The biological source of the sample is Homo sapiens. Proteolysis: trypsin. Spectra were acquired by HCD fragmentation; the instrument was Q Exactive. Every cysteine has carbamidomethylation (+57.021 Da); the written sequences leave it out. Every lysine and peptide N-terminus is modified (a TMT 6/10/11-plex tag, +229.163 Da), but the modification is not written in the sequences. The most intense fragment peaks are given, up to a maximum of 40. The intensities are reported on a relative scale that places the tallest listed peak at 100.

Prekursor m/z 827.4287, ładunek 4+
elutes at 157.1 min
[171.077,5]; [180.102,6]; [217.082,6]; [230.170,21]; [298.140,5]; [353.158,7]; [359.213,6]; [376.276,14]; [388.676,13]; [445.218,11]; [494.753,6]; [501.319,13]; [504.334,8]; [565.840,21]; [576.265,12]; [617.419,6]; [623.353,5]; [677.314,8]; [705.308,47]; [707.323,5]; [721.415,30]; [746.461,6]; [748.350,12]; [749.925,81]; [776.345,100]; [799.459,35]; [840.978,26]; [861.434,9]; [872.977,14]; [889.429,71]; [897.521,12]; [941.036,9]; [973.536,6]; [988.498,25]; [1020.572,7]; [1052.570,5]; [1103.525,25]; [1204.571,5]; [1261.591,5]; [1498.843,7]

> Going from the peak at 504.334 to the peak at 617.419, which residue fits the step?
The peaks are 113.085 apart, matching leucine or isoleucine (L/I) with residue mass 113.084.

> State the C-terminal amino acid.
Lysine, symbol K.

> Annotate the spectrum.
376.276 y1 | 504.334 y2 | 617.419 y3 | 746.461 y4 | 501.319 y6++ | 565.840 y7++ | 623.353 y8++ | 721.415 y10++ | 1498.843 y11 | 749.925 y11++ | 799.459 y12++ | 872.977 y13++ | 359.213 b1 | 576.265 b3 | 705.308 b4 | 776.345 b5 | 889.429 b6 | 988.498 b7 | 1103.525 b8 | 1204.571 b9 | 1261.591 b10 | 840.978 y13-CH4SO++ | 677.314 a4 | 748.350 a5 | 861.434 a6 | 217.082 DT internal | 230.170 cleaved tag

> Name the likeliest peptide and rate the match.
#1 EGCEAIVDTGTSLM[+15.9949]VGPVDEVRELQK 0.99

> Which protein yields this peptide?
Cathepsin D (CTSD, P07339), residues 288 to 313.

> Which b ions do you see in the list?
b1, b3, b4, b5, b6, b7, b8, b9 and b10.